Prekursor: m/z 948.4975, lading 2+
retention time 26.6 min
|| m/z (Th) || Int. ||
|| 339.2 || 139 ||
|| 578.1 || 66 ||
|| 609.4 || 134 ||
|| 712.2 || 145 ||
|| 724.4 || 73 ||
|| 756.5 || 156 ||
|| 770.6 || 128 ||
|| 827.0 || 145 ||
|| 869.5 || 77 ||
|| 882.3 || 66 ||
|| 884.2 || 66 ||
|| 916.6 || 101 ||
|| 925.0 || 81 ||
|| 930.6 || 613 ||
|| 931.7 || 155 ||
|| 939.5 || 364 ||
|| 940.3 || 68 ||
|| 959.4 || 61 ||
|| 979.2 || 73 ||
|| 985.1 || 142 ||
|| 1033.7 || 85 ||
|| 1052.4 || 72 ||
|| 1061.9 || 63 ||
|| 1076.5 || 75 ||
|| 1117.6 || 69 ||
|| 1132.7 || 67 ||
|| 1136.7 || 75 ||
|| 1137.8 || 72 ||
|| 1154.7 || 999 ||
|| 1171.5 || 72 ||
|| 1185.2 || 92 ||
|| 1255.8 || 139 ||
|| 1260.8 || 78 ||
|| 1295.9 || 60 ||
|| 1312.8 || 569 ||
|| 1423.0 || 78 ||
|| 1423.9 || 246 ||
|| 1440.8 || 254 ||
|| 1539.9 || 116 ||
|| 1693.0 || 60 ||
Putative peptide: ENLVQGTPTSLFYKNGK [very high]
Mods: none
Elemental formula: C85H134N22O27
Calculated monoisotopic mass: 1894.9789 Da
Mass error: +0.8 ppm
Intensity explained: 61%
Cleavages seen: 11 of 16
Organism: Mesomycoplasma hyopneumoniae
Neutral mass: 1894.980 Da
Annotation:
339.2: b3-18
578.1: y10^2+
609.4: y5
712.2: y13-18^2+
724.4: b7-18
756.5: y6
770.6: y14^2+
827.0: y15^2+
869.5: y7
884.2: y16^2+
939.5: p-18^2+
1136.7: y10-18
1154.7: y10
1255.8: y11
1295.9: y12-17
1312.8: y12
1440.8: y13
1539.9: y14
1693.0: b15

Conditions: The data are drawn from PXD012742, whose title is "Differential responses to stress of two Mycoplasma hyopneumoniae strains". Organisms in this study: Mesomycoplasma hyopneumoniae J and Mesomycoplasma hyopneumoniae 7448. Recorded for this sample: strain: 7448; treatment: control (no stress). Digestion: trypsin. Run on LTQ Orbitrap Elite, fragmented with CID. MS2 resolution: low (0.5 m/z tolerance).